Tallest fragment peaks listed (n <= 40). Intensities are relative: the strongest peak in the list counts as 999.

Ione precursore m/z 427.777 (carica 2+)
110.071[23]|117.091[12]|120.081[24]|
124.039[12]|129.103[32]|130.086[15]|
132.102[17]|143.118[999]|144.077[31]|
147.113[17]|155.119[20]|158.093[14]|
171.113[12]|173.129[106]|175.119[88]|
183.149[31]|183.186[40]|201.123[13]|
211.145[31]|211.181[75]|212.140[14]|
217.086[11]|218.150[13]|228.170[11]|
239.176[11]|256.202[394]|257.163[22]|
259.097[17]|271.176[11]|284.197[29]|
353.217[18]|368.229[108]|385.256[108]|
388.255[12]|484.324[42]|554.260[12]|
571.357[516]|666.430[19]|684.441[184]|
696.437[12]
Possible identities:
1. [Carbamidomethyl]-LLSVPLR (prob. 85%)
Modifications: carbamidomethylation on the N-terminus; Chemical formula: C39H71N11O10; Theoretical neutral mass: 853.5385 Da; Cleavages seen: 5 of 6; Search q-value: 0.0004; From protein: Apoptosis-associated speck-like protein containing a CARD (PYCARD, Q9ULZ3); Location: 27-33; Species: Homo sapiens
Assignments:
m/z 175.119: y1 +R
m/z 385.256: y3 +PL
m/z 484.324: y4 +V
m/z 571.357: y5 +S
m/z 684.441: y6 +L
m/z 171.113: b1 +[Carbamidomethyl]-L
m/z 284.197: b2 +L
m/z 158.093: y1-NH3
m/z 271.176: y2-NH3
m/z 368.229: y3-NH3
m/z 666.430: y6-H2O
m/z 353.217: b3-H2O
m/z 143.118: a1
m/z 256.202: a2
m/z 173.129: LS-CO internal
m/z 183.149: PL-CO internal
m/z 201.123: LS internal
m/z 211.145: PL internal

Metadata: Source species: Homo sapiens. Tape-stripped stratum corneum; RapiGest extraction with sonication and heating, TCEP reduction, iodoacetamide alkylation, trypsin digestion, Oasis HLB desalting; label-free LC-MS/MS on Q Exactive. The sample: material: skin stratum corneum (tape strip); clinical group: normal skin. Protein digestion was performed with trypsin. Measured on Q Exactive (HCD).